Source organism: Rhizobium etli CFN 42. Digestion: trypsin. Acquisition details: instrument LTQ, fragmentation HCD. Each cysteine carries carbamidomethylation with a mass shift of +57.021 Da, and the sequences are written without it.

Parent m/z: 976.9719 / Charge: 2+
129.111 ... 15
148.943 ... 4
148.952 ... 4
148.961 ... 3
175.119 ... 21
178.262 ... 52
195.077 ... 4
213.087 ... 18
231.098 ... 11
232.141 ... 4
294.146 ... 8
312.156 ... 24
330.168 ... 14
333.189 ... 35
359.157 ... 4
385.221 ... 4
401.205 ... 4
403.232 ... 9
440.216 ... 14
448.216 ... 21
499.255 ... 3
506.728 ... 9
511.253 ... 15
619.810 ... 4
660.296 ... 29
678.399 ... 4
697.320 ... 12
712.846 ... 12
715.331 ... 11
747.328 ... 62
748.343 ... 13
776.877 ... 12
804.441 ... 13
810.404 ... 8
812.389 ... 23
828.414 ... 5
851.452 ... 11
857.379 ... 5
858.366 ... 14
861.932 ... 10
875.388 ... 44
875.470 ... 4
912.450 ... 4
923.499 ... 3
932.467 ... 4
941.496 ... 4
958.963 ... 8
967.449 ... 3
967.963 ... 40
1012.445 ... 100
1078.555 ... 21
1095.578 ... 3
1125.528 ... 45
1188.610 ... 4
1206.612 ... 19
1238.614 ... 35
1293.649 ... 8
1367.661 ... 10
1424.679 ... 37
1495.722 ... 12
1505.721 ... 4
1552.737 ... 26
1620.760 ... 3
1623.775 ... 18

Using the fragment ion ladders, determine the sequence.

The uncharged mass of the precursor at m/z 976.9719 (2+) is 1951.929 Da.

y-ion ladder, read starting at the C-terminus, from H2O plus a proton (19.018):
y1 175.119: +156.101 = R
y3 333.189: +158.070 = possibly A + S, or G + T
y4 448.216: +115.027 = D
y6 660.296: +212.080 = possibly D + P
y7 747.328: +87.032 = S
y8 875.388: +128.060 = Q
y9 1012.445: +137.057 = H
y10 1125.528: +113.083 = L/I
y11 1238.614: +113.086 = L/I
y12 1367.661: +129.047 = E
y13 1424.679: +57.018 = G
y14 1495.722: +71.043 = A
y15 1552.737: +57.015 = G
y16 1623.775: +71.038 = A
From the last y ion to the whole peptide (MH+): 329.16 = a gap, not read here

b ladder as read from the N-terminus, with a proton (1.007) as the base:
b2 231.098: +230.091 = possibly E + T, or M + V
b3 330.168: +99.070 = V
b4 401.205: +71.037 = A
b ion 715.331: +314.126 = possibly Q + W
b ion 828.414: +113.083 = L/I
b ion 941.496: +113.082 = L/I
b ion 1078.555: +137.059 = H
b ion 1206.612: +128.057 = Q
b ion 1293.649: +87.037 = S
b ion 1505.721: +212.072 = possibly D + P
b ion 1620.760: +115.039 = D
From the final b ion to the full peptide (MH+, water subtracted): 314.17 = possibly K + W

That gives {230.091}VAGAGELLHQS{212.072}D{158.070}R; these steps do not settle the rest. I and L are not distinguished.

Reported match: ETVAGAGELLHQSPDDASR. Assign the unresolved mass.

230.091 = ET (calculated 230.090)
212.072 = PD (calculated 212.080)
158.070 = AS (calculated 158.069)
Peptide mass: 1951.924 Da (calculated).

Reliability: firm, 99%
Fragment matches:
175.119 → y(1)
333.189 → y(3)
448.216 → y(4)
660.296 → y(6)
747.328 → y(7)
875.388 → y(8)
1012.445 → y(9)
506.728 → y(9)++
1125.528 → y(10)
1238.614 → y(11)
619.810 → y(11)++
1367.661 → y(12)
1424.679 → y(13)
712.846 → y(13)++
1495.722 → y(14)
1552.737 → y(15)
776.877 → y(15)++
1623.775 → y(16)
812.389 → y(16)++
861.932 → y(17)++
912.450 → y(18)++
231.098 → b(2)
330.168 → b(3)
401.205 → b(4)
715.331 → b(8)
828.414 → b(9)
941.496 → b(10)
1078.555 → b(11)
1206.612 → b(12)
1293.649 → b(13)
1505.721 → b(15)
1620.760 → b(16)
857.379 → y(8)-H2O
858.366 → y(8)-NH3
213.087 → b(2)-H2O
312.156 → b(3)-H2O
440.216 → b(5)-H2O
511.253 → b(6)-H2O
697.320 → b(8)-H2O
810.404 → b(9)-H2O
1188.610 → b(12)-H2O
967.963 → parent-H2O++